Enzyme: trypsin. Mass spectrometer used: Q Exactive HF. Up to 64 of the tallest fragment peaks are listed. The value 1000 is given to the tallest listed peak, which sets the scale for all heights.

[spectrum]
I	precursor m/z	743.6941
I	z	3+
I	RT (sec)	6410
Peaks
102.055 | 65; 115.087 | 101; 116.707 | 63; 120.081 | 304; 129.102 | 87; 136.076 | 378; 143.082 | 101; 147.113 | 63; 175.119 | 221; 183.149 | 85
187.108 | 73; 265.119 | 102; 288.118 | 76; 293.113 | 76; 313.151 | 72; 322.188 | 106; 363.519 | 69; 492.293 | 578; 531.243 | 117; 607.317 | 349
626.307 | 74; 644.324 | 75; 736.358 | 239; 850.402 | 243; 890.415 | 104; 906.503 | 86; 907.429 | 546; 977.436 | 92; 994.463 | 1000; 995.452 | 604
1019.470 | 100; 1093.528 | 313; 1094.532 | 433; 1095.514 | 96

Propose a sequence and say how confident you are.
1) AATSEALTYEVVSGNEDGLFR, 99%

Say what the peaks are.
102.055 → E immonium
115.087 → a2
120.081 → F immonium
136.076 → Y immonium
143.082 → b2
175.119 → y1
187.108 → internal VS
265.119 → internal TY
288.118 → internal SEA
293.113 → internal YE
313.151 → b4-H2O
322.188 → y2
492.293 → y4
531.243 → b6
607.317 → y5
626.307 → b7-H2O
644.324 → b7
736.358 → y6
850.402 → y7
890.415 → b9-H2O
907.429 → y8
977.436 → y9-NH3
994.463 → y9
1019.470 → b10-H2O
1093.528 → y10

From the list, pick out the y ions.
y1, y2, y4, y5, y6, y7, y8, y9 and y10.